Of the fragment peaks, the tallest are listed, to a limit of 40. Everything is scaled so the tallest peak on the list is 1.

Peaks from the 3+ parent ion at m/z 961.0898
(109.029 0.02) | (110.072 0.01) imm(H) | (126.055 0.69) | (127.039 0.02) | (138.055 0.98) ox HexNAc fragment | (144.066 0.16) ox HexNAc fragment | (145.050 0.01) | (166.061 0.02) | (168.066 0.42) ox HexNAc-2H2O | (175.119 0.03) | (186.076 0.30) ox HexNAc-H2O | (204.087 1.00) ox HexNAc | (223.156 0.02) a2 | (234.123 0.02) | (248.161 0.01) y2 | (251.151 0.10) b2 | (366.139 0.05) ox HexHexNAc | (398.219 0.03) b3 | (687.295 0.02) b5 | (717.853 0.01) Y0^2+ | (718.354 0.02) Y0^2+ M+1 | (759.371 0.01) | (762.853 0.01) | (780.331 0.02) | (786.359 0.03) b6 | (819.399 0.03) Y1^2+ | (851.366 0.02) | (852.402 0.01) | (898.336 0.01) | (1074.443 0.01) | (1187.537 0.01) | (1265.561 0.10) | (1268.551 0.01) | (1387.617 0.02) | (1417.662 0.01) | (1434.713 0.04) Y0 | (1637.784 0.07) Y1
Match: LHFC(cam)EVSSNITK plus an N-glycan near 1445 Da; its composition is open, taking the precursor as the M+2 isotope peak
Conf.: good, 90%
Next best: n/a
Observed mass: 2880.248 Da

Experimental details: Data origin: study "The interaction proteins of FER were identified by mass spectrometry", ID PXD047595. This one is from Arabidopsis thaliana. Sample details: genotype: FER-GFP transgenic; treatment: FER-GFP pull-down. The protein sample was treated with trypsin for digestion. Precursors were fragmented using HCD; instrument: Q Exactive Plus.